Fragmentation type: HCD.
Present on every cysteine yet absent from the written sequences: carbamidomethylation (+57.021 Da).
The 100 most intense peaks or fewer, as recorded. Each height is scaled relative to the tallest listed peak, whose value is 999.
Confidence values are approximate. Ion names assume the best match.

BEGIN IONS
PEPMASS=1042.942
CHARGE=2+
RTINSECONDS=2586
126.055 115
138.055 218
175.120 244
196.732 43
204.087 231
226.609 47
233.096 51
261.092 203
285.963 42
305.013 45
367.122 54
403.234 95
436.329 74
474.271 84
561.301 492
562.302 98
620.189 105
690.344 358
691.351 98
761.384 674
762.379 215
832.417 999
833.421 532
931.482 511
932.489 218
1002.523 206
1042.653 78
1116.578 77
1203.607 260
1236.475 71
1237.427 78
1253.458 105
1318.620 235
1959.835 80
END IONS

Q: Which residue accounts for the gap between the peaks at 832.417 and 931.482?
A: A difference of 99.065 is observed; it matches valine (V), residue mass 99.068.

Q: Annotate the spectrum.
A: 175.12 y1 +R | 403.23 y3 +LD | 474.27 y4 +A | 561.30 y5 +S | 690.34 y6 +E | 761.38 y7 +A | 832.42 y8 +A | 931.48 y9 +V | 1002.52 y10 +A | 1116.58 y11 +N | 1203.61 y12 +S | 1318.62 y13 +D | 261.09 b2 +ME | 620.19 b5 +EDD | 1253.46 b11 | 233.10 a2 | 562.30 y5 M+1 | 691.35 y6 M+1 | 833.42 y8 M+1 | 932.49 y9 M+1

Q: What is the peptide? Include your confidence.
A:
  MEEDDFDSNAVAAESALDR | confident, 99%

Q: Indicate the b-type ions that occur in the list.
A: b2, b5 and b11.

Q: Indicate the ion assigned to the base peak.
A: The m/z 832.417 peak is y8, meaning the last 8 residues (AAESALDR), charge 1+.